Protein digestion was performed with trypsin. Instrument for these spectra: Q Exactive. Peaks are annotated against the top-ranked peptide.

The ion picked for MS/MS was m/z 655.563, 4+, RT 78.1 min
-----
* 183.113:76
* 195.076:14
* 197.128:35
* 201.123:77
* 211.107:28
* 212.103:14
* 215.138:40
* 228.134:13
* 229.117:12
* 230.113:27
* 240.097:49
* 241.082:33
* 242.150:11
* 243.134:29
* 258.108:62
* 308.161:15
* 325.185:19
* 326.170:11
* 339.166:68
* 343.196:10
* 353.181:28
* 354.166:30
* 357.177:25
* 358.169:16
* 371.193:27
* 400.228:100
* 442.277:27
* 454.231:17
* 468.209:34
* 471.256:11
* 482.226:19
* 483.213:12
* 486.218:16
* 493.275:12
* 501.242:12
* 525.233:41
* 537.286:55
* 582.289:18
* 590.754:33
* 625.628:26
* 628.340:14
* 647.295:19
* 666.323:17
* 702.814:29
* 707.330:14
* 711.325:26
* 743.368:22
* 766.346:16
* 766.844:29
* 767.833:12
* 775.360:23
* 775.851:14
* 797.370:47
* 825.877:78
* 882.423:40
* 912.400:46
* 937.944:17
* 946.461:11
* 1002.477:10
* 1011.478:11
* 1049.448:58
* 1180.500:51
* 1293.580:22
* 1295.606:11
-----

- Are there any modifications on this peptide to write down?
  Negative.

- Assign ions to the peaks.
  400.228 y3
825.877 y13++
201.123 a2
339.166 b3-H2O
258.108 int(QE)
1049.448 y8
537.286 y4
1180.500 y9
240.097 int(QE-H2O)
797.370 y6
912.400 y7
525.233 y8++
882.423 y14++
215.138 int(LT)
197.128 int(LT-H2O)
468.209 b4-H2O
590.754 y9++
766.844 y12-NH3++
243.134 int(EL)
702.814 y11-NH3++
211.107 b2-H2O
353.181 int(QEL-H2O)
371.193 int(QEL)
230.113 int(TQ)
711.325 y11++
357.177 b3
775.360 y12++
1293.580 y10
325.185 int(QLT-H2O)
647.295 y10++
937.944 y15-NH3++
666.323 y5
766.346 y12-H2O++
486.218 b4
212.103 int(TQ-H2O)
228.134 int(VQ)
229.117 b2
471.256 int(QLTQ)
946.461 y15++
242.150 int(QL)
343.196 int(QLT)

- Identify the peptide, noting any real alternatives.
  #1 EVQELEQLTQQLMHDMEHPQR - 99%

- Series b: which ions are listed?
  b2, b3 and b4.

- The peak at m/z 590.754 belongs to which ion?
  The ion observed at m/z 590.754 is y9++. It represents the last 9 residues (MHDMEHPQR), charge 2+.